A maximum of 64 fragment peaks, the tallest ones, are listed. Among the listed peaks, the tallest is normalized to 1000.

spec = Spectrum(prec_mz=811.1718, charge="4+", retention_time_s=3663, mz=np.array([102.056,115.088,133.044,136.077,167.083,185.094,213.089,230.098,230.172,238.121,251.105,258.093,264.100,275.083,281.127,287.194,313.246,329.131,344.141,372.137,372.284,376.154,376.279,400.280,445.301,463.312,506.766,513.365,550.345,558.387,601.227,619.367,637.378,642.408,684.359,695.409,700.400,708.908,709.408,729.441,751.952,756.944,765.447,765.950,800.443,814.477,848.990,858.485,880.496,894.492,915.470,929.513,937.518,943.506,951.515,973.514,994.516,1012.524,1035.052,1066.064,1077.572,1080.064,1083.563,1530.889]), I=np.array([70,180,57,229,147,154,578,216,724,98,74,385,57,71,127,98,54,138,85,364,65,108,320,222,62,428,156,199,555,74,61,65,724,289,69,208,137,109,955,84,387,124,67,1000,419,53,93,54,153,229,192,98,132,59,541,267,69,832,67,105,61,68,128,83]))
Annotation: 376.279 y1, 463.312 y2, 550.345 y3, 637.378 y4, 800.443 y5, 915.470 y6, 1012.524 y7, 506.766 y7++, 1083.563 y8, 287.194 b1, 400.280 b2, 513.365 b3, 642.408 b4, 729.441 b5, 858.485 b6, 973.514 b7, 709.408 b9++, 1530.889 b10, 765.950 b10++, 814.477 b11++, 894.492 b12++, 951.515 b13++, 1080.064 b15++, 445.301 y2-H2O, 619.367 y4-H2O, 994.516 y7-H2O, 700.400 b9-H2O++, 756.944 b10-H2O++, 372.284 a2, 185.094 internal PD-CO, 213.089 internal PD, 230.098 internal PC(+57.02)-CO, 251.105 internal YS, 258.093 internal PC(+57.02), 275.083 internal C(+57.02)N, 329.131 internal PC(+57.02)A, 372.137 internal PC(+57.02)N, 376.154 internal PDY, 558.387 internal SK(+229.16)L, 102.056 Imm-E, 133.044 Imm-C(cam), 136.077 Imm-Y, 230.172 whole tag
Candidate peptides: {"(+229.16)-GLLESEDSK(+229.16)LPC(+57.02)NPC(+57.02)APDYSSSK(+229.16)": "secure"}
Theoretical neutral mass: 3240.6251 Da; Precursor mass error: +10.2 ppm; Bonds covered: 20 of 22; Residues the ladder does not order: S8-K9, P14-C15

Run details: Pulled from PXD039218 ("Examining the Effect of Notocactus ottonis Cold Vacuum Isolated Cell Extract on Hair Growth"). The sample: organism: Mus musculus; material: skin; treatment: vehicle (propylene glycol, ethanol, water); time: 1 week; fraction: 4. enzyme=trypsin. Note that the data were acquired on Q Exactive with HCD fragmentation.